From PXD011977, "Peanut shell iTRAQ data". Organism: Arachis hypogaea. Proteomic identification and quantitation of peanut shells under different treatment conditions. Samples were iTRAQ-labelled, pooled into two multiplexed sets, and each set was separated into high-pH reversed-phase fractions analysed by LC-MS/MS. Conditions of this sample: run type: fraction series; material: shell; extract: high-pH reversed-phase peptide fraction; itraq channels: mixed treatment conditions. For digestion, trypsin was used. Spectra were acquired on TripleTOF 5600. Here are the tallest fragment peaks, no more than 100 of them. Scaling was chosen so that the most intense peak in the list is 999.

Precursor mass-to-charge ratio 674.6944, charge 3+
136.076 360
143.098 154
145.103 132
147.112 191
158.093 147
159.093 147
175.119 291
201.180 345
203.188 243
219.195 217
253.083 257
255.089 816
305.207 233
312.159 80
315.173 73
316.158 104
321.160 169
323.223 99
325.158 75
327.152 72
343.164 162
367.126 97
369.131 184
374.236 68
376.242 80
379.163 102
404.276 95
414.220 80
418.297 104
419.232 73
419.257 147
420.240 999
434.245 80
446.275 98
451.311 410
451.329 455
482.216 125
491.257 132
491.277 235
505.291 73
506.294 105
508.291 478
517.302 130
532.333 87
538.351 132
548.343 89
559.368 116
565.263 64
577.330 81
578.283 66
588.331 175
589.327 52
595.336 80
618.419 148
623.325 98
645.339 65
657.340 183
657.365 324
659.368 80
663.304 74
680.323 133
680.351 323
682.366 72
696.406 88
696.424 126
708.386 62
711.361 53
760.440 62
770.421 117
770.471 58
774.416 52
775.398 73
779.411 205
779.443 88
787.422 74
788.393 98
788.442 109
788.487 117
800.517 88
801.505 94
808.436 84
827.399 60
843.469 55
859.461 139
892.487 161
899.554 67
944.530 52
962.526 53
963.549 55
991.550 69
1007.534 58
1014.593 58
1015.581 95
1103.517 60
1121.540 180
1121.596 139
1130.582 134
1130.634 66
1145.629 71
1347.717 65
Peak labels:
| m/z | ion |
|---|---|
| 420.24 | b_1 |
| 508.29 | y_4 |
| 136.08 | imm(Y) |
| 175.12 | y_1 |
| 779.41 | y_7 |
| 657.34 | b_4-18 |
| 1121.54 | y_10 |
| 588.33 | b_3 |
| 321.16 | y_2-17 |
| 343.16 | internal LND |
| 892.49 | y_8 |
| 158.09 | y_1-17 |
| 1130.58 | b_8 |
| 491.26 | y_4-17 |
| 517.30 | b_2 |
| 770.42 | b_5-18 |
| 788.44 | b_5 |
| 623.33 | y_5 |
| 1015.58 | b_7 |
| 312.16 | y_5(2+) |
| 434.25 | y_3-17 |
| 663.30 | y_6-17 |
| 1347.72 | y_12 |
| 1007.53 | y_9 |
Peptide call: (+304.21)-DPASLLNDLVGDGIYR (prob. 0.99)
Modifications: an iTRAQ 8-plex tag on the N-terminus | Bonds covered: 12 of 15 | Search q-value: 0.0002 | Stretches of unproven order: V10-G11, G13-Y15